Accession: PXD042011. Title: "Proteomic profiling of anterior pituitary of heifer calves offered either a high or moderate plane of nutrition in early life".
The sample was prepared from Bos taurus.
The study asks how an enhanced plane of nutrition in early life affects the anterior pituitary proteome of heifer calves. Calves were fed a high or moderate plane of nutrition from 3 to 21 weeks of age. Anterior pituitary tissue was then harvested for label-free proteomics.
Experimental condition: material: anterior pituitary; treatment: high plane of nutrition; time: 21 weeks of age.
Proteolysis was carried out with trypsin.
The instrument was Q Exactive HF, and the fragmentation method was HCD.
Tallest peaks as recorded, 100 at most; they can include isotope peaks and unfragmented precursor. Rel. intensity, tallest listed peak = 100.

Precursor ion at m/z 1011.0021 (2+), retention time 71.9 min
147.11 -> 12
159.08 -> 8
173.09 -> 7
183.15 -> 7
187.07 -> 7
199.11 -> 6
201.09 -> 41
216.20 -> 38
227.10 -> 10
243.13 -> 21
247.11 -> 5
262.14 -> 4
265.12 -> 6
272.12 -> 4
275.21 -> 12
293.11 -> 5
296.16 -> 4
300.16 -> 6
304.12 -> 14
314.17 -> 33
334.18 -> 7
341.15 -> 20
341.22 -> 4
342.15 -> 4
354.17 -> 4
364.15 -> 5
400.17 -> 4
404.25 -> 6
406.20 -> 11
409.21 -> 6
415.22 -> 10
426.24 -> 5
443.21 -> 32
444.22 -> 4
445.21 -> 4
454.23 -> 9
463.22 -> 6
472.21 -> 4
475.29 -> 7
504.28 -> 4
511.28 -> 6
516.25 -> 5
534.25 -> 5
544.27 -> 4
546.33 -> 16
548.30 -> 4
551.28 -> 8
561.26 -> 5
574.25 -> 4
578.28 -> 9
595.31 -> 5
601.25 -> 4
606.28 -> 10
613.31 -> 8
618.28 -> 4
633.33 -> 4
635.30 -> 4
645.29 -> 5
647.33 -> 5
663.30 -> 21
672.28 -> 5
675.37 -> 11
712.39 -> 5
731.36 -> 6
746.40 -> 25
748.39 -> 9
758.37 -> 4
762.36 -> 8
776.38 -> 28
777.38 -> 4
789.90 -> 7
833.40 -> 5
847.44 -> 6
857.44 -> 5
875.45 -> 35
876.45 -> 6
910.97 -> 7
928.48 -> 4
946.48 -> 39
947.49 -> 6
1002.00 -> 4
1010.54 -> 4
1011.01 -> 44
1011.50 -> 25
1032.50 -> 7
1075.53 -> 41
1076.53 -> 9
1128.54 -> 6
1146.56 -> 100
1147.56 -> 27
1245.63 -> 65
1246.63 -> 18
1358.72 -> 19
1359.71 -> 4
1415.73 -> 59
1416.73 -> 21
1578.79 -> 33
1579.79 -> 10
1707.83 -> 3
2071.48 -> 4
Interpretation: AELEYGLVAEAEAEAAEKK (prob. 0.90)
Mods: none; Theoretical neutral mass: 2020.0001 Da; Error: -5.2 ppm; Share of listed intensity explained: 77%; Bond coverage: 17 of 18; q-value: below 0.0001; Protein match: Pro-opiomelanocortin (POMC, P01190); Species: Bos taurus
Explained peaks:
y1 147.11
a2 173.09
b2 201.09
internal EL 243.13
internal EY-CO 265.12
internal AEA 272.12
y2 275.21
internal EY 293.11
b3-H2O 296.16
internal VAE 300.16
b3 314.17
internal YGL 334.18
internal GLVA 341.22
y3 404.25
internal LEY 406.20
a4 415.22
b4 443.21
internal LEYG 463.22
y4 475.29
y5 546.33
a5 578.28
b5 606.28
a6 635.30
b6-H2O 645.29
b6 663.30
y6 675.37
y7 746.40
a7 748.39
b7-H2O 758.37
b7 776.38
b7 isotope 777.38
y15 2+ 789.90
b8-H2O 857.44
b8 875.45
b8 isotope 876.45
y17 2+ 910.97
b9-H2O 928.48
b9 946.48
b9 isotope 947.49
precursor-H2O 2+ 1002.00
precursor 2+ 1011.01
precursor 2+ isotope 1011.50
b10 1075.53
b10 isotope 1076.53
b11-H2O 1128.54
b11 1146.56
b11 isotope 1147.56
y12 1245.63
y12 isotope 1246.63
y13 1358.72
y13 isotope 1359.71
y14 1415.73
y14 isotope 1416.73
y15 1578.79
y15 isotope 1579.79
y16 1707.83